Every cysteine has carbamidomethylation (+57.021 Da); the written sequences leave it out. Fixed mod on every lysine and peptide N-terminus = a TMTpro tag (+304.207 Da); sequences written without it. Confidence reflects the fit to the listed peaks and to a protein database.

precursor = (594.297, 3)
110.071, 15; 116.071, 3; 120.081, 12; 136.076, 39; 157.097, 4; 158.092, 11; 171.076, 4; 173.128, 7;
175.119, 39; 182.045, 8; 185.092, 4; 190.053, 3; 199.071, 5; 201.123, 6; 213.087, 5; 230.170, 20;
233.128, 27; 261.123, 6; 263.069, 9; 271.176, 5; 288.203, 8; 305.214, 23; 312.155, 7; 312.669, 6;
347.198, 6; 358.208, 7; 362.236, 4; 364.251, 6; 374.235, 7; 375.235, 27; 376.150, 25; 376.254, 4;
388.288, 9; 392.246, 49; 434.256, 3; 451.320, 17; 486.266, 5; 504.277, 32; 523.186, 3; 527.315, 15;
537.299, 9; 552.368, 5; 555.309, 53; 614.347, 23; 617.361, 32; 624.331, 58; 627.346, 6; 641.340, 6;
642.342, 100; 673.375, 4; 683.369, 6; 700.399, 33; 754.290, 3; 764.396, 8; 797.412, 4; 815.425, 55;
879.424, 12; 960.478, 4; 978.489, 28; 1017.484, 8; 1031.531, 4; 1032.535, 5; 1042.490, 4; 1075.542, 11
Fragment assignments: {"175.119": "y1 +R", "288.203": "y2 +I", "375.235": "y3 +S", "504.277": "y4 +E", "617.361": "y5 +L", "764.396": "y6 +M[Oxidation]", "879.424": "y7 +D", "1042.490": "y8 +Y", "392.246": "b1 +S", "555.309": "b2 +Y", "642.342": "b3 +S", "1017.484": "b6 +PYD", "158.092": "y1-NH3", "271.176": "y2-NH3", "358.208": "y3-NH3", "486.266": "y4-H2O", "700.399": "y6-CH4SO", "815.425": "y7-CH4SO", "978.489": "y8-CH4SO", "1075.542": "y9-CH4SO", "537.299": "b2-H2O", "624.331": "b3-H2O", "364.251": "a1", "527.315": "a2", "614.347": "a3", "157.097": "int SP-CO", "173.128": "int SI-CO", "185.092": "int SP", "201.123": "int SI", "233.128": "int PY-CO", "261.123": "int PY", "263.069": "int DM[Oxidation]", "376.150": "int PYD", "523.186": "int PYDM[Oxidation]", "136.076": "immonium Y", "305.214": "tag ion"}
First choice: SYSPYDM[Oxidation]LESIR (99%)
Calculated mass: 1779.8674 Da; Explained intensity: 81%

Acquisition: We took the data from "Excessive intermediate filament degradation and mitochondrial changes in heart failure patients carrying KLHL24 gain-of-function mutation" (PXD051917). Sample: Homo sapiens. The enzyme used for digestion was trypsin. The mass spectrometer used was Orbitrap Exploris 480, with HCD as the fragmentation method.